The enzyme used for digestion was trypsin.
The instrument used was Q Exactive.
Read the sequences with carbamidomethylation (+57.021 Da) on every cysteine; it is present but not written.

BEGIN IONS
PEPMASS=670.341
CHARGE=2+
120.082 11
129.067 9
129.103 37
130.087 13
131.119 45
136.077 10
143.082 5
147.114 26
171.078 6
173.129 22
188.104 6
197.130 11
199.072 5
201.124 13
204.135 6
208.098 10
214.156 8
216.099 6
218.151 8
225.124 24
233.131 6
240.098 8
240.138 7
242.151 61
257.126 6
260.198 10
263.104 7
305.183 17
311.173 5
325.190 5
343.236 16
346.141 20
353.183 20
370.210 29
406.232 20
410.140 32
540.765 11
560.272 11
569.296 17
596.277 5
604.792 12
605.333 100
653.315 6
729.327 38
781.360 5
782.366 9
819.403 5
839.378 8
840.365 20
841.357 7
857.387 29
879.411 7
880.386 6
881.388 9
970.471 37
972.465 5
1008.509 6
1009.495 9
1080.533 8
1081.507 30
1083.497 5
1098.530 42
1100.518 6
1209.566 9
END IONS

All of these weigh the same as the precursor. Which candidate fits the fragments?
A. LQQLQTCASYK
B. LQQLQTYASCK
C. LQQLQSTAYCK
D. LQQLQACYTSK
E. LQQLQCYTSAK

Pick E, LQQLQCYTSAK. Matched b and y ions per candidate: 7 for A, 7 for B, 7 for C, 7 for D and 11 for E.

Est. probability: 99%
Fragment matches:
- 129.103: y(1)-H2O
- 130.087: y(1)-NH3
- 136.077: immonium Y
- 147.114: y(1)
- 201.124: y(2)-NH3
- 214.156: a(2)
- 218.151: y(2)
- 225.124: b(2)-NH3
- 242.151: b(2)
- 257.126: internal QQ
- 305.183: y(3)
- 353.183: b(3)-NH3
- 370.210: b(3)
- 406.232: y(4)
- 540.765: y(9)-H2O^2
- 569.296: y(5)
- 604.792: y(10)-H2O^2
- 729.327: y(6)
- 839.378: y(7)-H2O
- 840.365: y(7)-NH3
- 857.387: y(7)
- 970.471: y(8)
- 1081.507: y(9)-NH3
- 1098.530: y(9)
- 1209.566: y(10)-NH3